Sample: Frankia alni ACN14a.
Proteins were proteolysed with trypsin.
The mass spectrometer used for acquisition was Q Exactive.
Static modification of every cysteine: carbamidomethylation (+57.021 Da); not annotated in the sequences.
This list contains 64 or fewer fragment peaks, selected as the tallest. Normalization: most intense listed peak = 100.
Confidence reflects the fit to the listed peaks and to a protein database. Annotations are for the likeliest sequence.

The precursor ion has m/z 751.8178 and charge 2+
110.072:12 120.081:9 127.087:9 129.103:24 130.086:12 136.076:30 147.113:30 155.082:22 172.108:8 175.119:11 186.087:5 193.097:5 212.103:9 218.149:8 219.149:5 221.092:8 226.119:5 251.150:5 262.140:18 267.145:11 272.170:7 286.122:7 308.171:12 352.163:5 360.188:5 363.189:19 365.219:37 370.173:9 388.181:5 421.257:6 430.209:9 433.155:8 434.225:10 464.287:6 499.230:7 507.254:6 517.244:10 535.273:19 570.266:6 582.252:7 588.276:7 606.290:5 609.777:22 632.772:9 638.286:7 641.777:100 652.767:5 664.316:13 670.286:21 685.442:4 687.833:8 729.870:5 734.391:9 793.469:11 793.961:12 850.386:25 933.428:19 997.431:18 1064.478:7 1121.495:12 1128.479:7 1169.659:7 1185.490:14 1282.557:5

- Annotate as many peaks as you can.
  147.113 (y1) | 262.140 (y2) | 363.189 (y3) | 434.225 (y4) | 535.273 (y5) | 664.316 (y6) | 850.386 (y7) | 997.431 (y8) | 1128.479 (y9) | 1185.490 (y10) | 1282.557 (y11) | 641.777 (y11++) | 670.286 (y12++) | 221.092 (b2) | 129.103 (y1-H2O) | 130.086 (y1-NH3) | 933.428 (y8-CH4SO) | 1064.478 (y9-CH4SO) | 1121.495 (y10-CH4SO) | 609.777 (y11-CH4SO++) | 632.772 (y11-H2O++) | 638.286 (y12-CH4SO++) | 193.097 (a2) | 127.087 (GP-CO internal) | 155.082 (GP internal) | 212.103 (GPG internal) | 286.122 (PGM internal) | 433.155 (PGMM[+15.9949] internal) | 136.076 (imm Y)

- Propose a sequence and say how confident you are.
  YGPGMM[+15.9949]WETATDK - 98%

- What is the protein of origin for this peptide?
  Adrenodoxin reductase (FRAAL2849, Q0RLW0), residues 210 to 222.